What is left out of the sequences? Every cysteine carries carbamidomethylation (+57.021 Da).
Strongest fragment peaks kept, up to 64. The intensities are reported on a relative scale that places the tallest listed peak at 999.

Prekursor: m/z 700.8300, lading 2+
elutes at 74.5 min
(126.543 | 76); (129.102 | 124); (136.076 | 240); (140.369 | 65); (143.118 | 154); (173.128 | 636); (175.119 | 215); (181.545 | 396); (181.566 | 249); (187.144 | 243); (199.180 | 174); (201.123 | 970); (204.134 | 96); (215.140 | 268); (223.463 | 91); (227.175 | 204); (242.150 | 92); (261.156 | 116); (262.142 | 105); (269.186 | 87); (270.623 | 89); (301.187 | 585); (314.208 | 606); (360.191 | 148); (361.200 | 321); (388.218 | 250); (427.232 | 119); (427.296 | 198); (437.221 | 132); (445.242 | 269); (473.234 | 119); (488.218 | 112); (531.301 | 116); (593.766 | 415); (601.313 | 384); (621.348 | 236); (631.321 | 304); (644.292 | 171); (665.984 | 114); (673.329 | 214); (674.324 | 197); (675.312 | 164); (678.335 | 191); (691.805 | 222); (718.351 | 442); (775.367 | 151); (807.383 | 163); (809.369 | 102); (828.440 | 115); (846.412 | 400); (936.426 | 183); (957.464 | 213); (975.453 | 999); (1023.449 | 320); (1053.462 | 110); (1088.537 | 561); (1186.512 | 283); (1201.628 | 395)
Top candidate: LTYSEEM(ox)AVWR, probability 0.99
Calculated monoisotopic mass: 1399.6442 Da | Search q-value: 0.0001 | Source protein: E3 ubiquitin-protein ligase RNF213 (Rnf213, E9Q555) | Precursor neutral mass: 1399.645 Da | Order taken from the database: A8-V9
Fragment ions:
136.076  imm. Y
175.119  y1
187.144  a2
215.140  b2
360.191  b3-H2O
361.200  y2
531.301  y4
593.766  y9++
644.292  y10++
678.335  y5
807.383  y6
936.426  y7
1023.449  y8
1186.512  y9

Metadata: The origin of the sample is Mus musculus. Recorded for this sample: strain: immortalized bone-marrow-derived macrophages (iBMDM); material: cells; genotype: wild type; treatment: Pam3CSK4 priming then transfected Kdo2-lipid A (double stimulation); time: 6 h priming then 24 h transfection. Digestion: trypsin. MS instrument: LTQ Orbitrap Elite | fragmentation: HCD.